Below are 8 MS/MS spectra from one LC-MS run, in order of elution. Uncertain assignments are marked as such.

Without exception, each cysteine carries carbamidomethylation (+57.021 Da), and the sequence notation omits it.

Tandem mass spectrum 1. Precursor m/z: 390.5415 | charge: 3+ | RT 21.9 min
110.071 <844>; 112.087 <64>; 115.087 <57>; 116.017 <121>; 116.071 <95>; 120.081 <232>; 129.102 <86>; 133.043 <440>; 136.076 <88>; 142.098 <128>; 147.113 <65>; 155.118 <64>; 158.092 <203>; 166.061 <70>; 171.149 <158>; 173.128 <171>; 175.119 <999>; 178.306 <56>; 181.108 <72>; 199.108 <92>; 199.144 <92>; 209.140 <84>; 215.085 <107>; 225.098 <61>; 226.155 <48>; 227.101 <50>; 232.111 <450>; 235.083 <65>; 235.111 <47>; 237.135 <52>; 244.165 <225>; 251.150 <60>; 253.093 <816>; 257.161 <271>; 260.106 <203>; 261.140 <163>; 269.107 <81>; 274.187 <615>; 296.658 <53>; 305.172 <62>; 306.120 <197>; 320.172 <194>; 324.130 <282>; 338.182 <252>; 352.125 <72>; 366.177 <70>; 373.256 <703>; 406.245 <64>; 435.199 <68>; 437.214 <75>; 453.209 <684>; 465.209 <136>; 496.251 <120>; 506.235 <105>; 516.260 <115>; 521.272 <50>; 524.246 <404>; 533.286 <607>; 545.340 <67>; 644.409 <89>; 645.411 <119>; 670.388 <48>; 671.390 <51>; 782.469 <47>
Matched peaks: 110.071 [immonium H], 112.087 [immonium R-NH3], 133.043 [immonium C(cam)], 158.092 [y1-NH3], 171.149 [internal-VV-CO], 173.128 [a2], 175.119 [y1], 199.144 [internal-VV], 225.098 [internal-HD-CO], 232.111 [internal-CV-CO], 251.150 [internal-IH], 253.093 [internal-HD], 257.161 [y2-NH3], 260.106 [internal-CV], 274.187 [y2], 320.172 [b3-H2O], 324.130 [internal-HDA], 338.182 [b3], 366.177 [internal-IHD], 373.256 [y3], 435.199 [b4-H2O], 437.214 [internal-IHDA], 453.209 [b4], 496.251 [a5], 506.235 [b5-H2O], 516.260 [y4-NH3], 524.246 [b5], 533.286 [y4]
Putative peptide: SIHDALCVVR, probability 99%

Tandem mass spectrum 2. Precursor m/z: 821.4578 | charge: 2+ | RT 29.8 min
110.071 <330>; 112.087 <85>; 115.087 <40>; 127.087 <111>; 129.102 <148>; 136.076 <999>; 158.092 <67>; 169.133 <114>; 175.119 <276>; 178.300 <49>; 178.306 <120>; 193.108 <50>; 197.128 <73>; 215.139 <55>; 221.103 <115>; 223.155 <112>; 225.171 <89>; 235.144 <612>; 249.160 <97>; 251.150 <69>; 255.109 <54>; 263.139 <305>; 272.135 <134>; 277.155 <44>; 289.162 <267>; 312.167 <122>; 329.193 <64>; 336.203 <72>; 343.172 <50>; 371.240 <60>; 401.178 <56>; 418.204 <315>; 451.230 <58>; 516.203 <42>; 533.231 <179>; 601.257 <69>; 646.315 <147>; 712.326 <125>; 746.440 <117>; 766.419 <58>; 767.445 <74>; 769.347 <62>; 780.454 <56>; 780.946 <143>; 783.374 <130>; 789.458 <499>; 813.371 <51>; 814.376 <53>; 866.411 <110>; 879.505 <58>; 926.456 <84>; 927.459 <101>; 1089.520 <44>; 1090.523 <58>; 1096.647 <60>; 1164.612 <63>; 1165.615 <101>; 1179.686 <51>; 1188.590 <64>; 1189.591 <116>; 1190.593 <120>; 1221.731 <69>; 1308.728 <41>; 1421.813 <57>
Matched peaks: 112.087 [immonium R-NH3], 158.092 [y1-NH3], 175.119 [y1], 312.167 [y3-NH3], 329.193 [y3], 371.240 [a3], 766.419 [b7-CH4SO], 789.458 [p-CH4SO 2+], 879.505 [b8-CH4SO], 1096.647 [y11], 1179.686 [y12-CH4SO], 1308.728 [y13-CH4SO], 1421.813 [y14-CH4SO]
Putative peptide: RLEM(ox)GVQIIVGTPGR, probability 60%; alternatively something unlisted, probability 40%

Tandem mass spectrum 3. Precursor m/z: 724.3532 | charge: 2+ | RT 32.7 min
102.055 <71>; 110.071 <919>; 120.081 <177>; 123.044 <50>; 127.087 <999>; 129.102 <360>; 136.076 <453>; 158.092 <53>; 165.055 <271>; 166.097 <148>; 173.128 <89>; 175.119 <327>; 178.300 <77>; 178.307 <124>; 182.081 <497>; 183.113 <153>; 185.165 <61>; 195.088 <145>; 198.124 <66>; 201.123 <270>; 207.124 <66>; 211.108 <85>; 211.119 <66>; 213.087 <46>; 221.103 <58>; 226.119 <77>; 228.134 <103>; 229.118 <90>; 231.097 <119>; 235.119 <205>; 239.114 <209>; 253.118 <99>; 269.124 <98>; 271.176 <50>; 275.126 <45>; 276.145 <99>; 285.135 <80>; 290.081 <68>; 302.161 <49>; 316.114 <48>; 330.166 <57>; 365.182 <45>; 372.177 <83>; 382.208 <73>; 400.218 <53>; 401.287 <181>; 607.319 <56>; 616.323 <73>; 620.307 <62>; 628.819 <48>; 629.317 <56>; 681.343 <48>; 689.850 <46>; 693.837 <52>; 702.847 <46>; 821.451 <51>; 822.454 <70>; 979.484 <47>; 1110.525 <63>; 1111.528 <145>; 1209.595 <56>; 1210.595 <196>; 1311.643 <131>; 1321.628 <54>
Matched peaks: 102.055 [immonium E], 110.071 [immonium H], 120.081 [immonium F], 158.092 [y1-NH3], 175.119 [y1], 211.119 [a2], 221.103 [b2-H2O], 239.114 [b2], 271.176 [y2-NH3], 401.287 [y3], 821.451 [y7], 1110.525 [y9], 1209.595 [y10]
Putative peptide: HTVCEFTGDILR, probability 90%

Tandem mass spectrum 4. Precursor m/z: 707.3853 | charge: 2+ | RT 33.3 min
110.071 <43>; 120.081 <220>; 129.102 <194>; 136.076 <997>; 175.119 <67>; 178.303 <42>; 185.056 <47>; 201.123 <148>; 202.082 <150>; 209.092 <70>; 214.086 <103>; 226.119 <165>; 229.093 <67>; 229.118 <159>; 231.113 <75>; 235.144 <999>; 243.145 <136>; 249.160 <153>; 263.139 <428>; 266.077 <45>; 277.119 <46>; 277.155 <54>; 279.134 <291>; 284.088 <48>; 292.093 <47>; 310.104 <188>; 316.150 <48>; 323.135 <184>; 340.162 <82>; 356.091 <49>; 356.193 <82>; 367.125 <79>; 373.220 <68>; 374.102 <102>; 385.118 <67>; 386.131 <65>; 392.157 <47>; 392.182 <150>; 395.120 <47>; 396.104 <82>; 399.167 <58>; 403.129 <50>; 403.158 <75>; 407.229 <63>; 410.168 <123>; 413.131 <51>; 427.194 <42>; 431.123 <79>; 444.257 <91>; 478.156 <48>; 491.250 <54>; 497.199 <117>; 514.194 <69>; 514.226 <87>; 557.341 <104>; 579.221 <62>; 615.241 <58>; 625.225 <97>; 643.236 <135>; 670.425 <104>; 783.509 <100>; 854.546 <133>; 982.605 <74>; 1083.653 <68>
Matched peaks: 175.119 [y1], 185.056 [b2-NH3], 202.082 [b2], 356.193 [y3-NH3], 373.220 [y3], 444.257 [y4], 557.341 [y5], 670.425 [y6], 783.509 [y7], 854.546 [y8], 982.605 [y9], 1083.653 [y10]
Putative peptide: SNETQALILAPTR, probability 90%

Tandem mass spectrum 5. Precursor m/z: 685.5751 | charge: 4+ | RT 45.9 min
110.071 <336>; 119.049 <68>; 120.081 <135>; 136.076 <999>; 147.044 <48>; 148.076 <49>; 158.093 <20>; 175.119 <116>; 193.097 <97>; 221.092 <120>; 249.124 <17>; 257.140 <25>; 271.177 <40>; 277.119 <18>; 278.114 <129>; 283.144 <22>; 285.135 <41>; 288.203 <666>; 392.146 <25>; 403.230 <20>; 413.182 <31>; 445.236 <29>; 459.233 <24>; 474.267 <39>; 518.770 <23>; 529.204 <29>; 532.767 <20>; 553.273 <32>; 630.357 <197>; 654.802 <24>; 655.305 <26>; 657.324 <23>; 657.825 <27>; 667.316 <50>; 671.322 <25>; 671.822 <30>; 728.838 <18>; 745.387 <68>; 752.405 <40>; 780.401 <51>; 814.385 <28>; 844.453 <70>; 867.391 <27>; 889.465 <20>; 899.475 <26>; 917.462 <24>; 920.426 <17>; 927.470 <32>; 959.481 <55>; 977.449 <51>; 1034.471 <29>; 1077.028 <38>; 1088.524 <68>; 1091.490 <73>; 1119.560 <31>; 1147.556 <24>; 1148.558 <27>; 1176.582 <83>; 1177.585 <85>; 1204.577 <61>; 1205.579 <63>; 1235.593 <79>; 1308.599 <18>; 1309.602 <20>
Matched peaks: 110.071 [immonium H], 120.081 [immonium F], 136.076 [immonium Y], 158.093 [y1-NH3], 175.119 [y1], 193.097 [a2], 221.092 [b2], 249.124 [internal-FE-CO], 257.140 [internal-HF-CO], 271.177 [y2-NH3], 277.119 [internal-FE], 278.114 [b3], 285.135 [internal-HF], 288.203 [y2], 392.146 [internal-FED], 403.230 [y3], 474.267 [y4], 529.204 [internal-HFED], 553.273 [internal-PSRPD], 630.357 [y6], 667.316 [internal-PSRPDN], 745.387 [y7], 844.453 [y8], 959.481 [y9], 1088.524 [y10], 1235.593 [y11]
Putative peptide: YGGYFPSRPDNIHFEDVDGVADIR, probability 99%

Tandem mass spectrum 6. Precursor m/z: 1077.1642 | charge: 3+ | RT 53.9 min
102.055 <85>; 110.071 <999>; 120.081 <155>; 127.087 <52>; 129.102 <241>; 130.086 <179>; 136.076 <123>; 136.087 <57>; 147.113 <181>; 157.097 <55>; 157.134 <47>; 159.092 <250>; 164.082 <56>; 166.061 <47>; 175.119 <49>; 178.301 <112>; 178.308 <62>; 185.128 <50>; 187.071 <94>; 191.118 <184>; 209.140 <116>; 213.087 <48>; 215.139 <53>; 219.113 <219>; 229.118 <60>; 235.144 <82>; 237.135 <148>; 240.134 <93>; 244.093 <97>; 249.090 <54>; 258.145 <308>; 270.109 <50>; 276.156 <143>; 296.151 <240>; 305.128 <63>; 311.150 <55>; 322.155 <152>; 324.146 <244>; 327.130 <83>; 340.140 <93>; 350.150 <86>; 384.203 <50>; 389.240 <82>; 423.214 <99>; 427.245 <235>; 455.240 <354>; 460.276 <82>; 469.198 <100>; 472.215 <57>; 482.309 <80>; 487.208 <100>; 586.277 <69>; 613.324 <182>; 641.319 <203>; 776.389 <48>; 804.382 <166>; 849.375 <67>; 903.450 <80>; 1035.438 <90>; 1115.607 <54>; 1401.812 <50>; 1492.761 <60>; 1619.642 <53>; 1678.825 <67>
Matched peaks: 102.055 [immonium E], 110.071 [immonium H], 120.081 [immonium F], 129.102 [y1-H2O], 130.086 [y1-NH3], 136.076 [immonium Y], 147.113 [y1], 157.097 [internal-VG], 157.134 [internal-LA-CO], 159.092 [immonium W], 185.128 [internal-LA], 187.071 [internal-GE], 191.118 [a2], 209.140 [internal-VH-CO], 219.113 [b2], 229.118 [internal-DL], 237.135 [internal-VH], 244.093 [internal-GEG], 258.145 [y2-H2O], 276.156 [y2], 296.151 [internal-HW-CO], 322.155 [internal-WY-CO], 324.146 [internal-HW], 350.150 [internal-WY], 384.203 [internal-FVH], 389.240 [y3], 423.214 [internal-VHW], 427.245 [a4], 455.240 [b4], 460.276 [y4], 472.215 [internal-ARED], 487.208 [internal-HWY], 586.277 [internal-VHWY], 613.324 [a5], 641.319 [b5], 776.389 [a6], 804.382 [b6], 903.450 [b7], 1115.607 [y10], 1492.761 [y13], 1678.825 [y15]
Putative peptide: AFVHWYVGEGM(ox)EEGEFTEAREDLAALEK, probability 90%

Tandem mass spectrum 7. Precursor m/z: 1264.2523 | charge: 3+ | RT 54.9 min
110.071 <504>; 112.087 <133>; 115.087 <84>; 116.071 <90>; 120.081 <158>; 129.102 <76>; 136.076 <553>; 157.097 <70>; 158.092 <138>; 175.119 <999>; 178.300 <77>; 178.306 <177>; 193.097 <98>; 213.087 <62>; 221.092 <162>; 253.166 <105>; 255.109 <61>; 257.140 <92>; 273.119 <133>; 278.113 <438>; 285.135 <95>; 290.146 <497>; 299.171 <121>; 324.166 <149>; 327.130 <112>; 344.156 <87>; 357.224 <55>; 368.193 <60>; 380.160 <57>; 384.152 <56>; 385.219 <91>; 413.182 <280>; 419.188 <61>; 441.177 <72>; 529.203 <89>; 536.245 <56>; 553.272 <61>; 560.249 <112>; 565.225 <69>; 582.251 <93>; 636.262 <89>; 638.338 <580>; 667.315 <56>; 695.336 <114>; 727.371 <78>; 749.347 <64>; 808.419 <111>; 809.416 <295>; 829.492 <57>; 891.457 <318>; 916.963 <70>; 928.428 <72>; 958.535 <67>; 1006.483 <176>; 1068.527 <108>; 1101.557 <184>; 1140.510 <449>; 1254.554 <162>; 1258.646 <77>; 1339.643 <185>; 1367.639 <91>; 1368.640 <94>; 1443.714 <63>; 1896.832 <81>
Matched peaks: 110.071 [immonium H], 112.087 [immonium R-NH3], 120.081 [immonium F], 129.102 [internal-GV-CO], 136.076 [immonium Y], 157.097 [internal-GV], 158.092 [y1-NH3], 175.119 [y1], 193.097 [a2], 213.087 [internal-PD], 221.092 [b2], 257.140 [internal-HF-CO], 273.119 [y2-NH3], 278.113 [b3], 285.135 [internal-HF], 290.146 [y2], 327.130 [internal-PDN], 385.219 [internal-DIR], 413.182 [a4], 419.188 [y3], 441.177 [b4], 529.203 [internal-HFED], 553.272 [internal-PSRPD], 565.225 [y4-NH3], 582.251 [y4], 667.315 [internal-PSRPDN], 695.336 [y5], 808.419 [y6], 891.457 [y7-CH4SO], 928.428 [b8], 1006.483 [y8-CH4SO], 1140.510 [b10], 1254.554 [b11], 1339.643 [a12], 1367.639 [b12], 1368.640 [b12 M+1]
Putative peptide: YGGYFPSRPDNIHFEDVDGVADIRDM(ox)LLYEDR, probability 90%

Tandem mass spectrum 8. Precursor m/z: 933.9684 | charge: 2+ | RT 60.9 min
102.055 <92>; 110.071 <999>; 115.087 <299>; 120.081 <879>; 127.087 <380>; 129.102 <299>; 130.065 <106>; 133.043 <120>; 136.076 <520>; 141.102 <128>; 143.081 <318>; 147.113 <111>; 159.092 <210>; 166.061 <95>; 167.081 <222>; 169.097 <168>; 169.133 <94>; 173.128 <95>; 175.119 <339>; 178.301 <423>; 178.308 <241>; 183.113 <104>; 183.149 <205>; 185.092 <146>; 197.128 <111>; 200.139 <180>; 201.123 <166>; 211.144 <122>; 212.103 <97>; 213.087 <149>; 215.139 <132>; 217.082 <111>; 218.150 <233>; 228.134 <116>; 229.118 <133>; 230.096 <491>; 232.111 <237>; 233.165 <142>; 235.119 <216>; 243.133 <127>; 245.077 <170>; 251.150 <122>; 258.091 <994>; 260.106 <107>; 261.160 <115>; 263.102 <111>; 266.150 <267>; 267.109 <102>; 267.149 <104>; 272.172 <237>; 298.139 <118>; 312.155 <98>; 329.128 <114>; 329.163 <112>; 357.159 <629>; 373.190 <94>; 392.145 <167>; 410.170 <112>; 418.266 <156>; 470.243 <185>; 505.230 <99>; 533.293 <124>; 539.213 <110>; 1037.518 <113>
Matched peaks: 102.055 [immonium E], 115.087 [a2], 120.081 [immonium F], 129.102 [y1-H2O], 133.043 [immonium C(cam)], 143.081 [b2], 147.113 [y1], 200.139 [y2-H2O], 201.123 [y2-NH3], 218.150 [y2], 418.266 [y4], 533.293 [y5], 1037.518 [y9]
Putative peptide: AAAPCVLFFDELDSIAK, probability 90%

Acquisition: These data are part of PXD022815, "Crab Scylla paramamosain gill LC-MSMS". The specimen is from Scylla paramamosain. Label-free proteomics of mud crab gills to study responses to low (5 ppt) and high (33 ppt) salinity compared with 25 ppt control, after 6 hours and 10 days of exposure. Three individuals per group were sampled. Enzyme: trypsin. For these measurements the instrument was Orbitrap Fusion Lumos and fragmentation was done by HCD.